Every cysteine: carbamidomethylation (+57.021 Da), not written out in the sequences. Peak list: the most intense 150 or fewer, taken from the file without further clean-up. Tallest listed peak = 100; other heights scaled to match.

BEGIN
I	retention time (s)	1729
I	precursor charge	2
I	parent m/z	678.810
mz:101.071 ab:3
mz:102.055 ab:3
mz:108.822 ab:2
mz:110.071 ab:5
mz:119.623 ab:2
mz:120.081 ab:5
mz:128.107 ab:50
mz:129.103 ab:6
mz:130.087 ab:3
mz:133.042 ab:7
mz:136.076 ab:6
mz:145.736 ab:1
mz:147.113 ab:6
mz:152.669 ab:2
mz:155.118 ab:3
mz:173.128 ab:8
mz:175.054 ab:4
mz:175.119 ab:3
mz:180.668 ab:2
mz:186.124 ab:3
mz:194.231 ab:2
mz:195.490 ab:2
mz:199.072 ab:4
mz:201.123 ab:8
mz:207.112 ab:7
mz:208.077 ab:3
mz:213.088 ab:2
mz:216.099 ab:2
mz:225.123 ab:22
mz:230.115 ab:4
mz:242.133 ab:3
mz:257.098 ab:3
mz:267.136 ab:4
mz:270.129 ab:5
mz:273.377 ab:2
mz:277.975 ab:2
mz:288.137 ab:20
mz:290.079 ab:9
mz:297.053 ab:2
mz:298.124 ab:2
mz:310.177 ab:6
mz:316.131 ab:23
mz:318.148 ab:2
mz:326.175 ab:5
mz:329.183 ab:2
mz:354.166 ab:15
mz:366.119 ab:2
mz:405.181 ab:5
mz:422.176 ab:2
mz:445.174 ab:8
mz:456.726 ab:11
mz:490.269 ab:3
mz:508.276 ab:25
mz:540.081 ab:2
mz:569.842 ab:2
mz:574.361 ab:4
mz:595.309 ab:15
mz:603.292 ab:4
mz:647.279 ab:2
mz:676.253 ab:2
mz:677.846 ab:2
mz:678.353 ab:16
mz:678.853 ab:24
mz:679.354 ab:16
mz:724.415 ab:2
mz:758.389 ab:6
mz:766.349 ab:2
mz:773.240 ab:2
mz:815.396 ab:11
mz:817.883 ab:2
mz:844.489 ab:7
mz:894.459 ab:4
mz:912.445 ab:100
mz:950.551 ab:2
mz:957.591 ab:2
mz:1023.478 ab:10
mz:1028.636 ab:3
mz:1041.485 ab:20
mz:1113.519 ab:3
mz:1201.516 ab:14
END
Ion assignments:
147.113: y1 +K
310.177: y2 +Y
508.276: y4 +PT
595.309: y5 +S
815.396: y7 +GY
912.445: y8 +P
456.726: y8++
1041.485: y9 +E
1201.516: y10 +C
316.131: b2 +[+42.0106]-IC
445.174: b3 +E
129.103: y1-H2O
130.087: y1-NH3
490.269: y4-H2O
1023.478: y9-H2O
298.124: b2-H2O
128.107: a1
288.137: a2
290.079: CE internal
102.055: immonium E
133.042: immonium C(cam)
136.076: immonium Y
Candidate sequences:
1. [+42.0106]-ICEPGYSPTYK | 99%
Mods: acetylation on the N-terminus
Protein's organism: Homo sapiens

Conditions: organism=Homo sapiens. Peptides were generated by digestion with trypsin. Tandem mass spectra were obtained by HCD.